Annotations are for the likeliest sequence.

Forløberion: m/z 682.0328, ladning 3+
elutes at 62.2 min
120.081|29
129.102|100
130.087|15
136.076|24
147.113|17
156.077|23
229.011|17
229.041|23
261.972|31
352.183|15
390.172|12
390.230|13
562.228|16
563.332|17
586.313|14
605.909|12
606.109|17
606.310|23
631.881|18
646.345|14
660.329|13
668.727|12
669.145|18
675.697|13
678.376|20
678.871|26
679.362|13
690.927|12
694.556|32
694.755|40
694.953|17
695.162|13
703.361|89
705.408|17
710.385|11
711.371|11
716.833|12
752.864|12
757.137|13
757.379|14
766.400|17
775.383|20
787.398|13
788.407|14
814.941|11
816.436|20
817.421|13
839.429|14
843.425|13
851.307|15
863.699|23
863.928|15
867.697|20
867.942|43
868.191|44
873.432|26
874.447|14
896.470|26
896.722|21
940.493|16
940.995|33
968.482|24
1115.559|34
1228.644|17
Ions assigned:
129.102  y1-H2O
130.087  y1-NH3
147.113  y1
352.183  y6++
390.230  y3
586.313  b5
606.310  y5
703.361  y6
711.371  b13-NH3++
816.436  y7
873.432  b8
940.493  b17-H2O++
940.995  b17-H2O++ isotope
1115.559  b10
1228.644  b11
Top hit: KESQISAEIELLPTN[+0.9840]DKK
Confidence: fairly confident, 85%
Other possibilities: another sequence or form - doubtful, 15%
Mods: deamidation on N15; Theoretical neutral mass: 2043.0736 Da; Error: +1.5 ppm; Backbone bonds with an ion: 8 of 17; Order not fixed by the main ion series: K1-I5, S6-E8, I9-E10, T14-N15, D16-K17

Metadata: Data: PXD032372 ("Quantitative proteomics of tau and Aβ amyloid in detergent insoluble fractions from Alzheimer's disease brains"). Derived from Homo sapiens. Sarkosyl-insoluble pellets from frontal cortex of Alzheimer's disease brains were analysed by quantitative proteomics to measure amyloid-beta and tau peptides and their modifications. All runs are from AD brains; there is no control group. Protease used: Lys-N. Run on Orbitrap Eclipse, fragmented with HCD.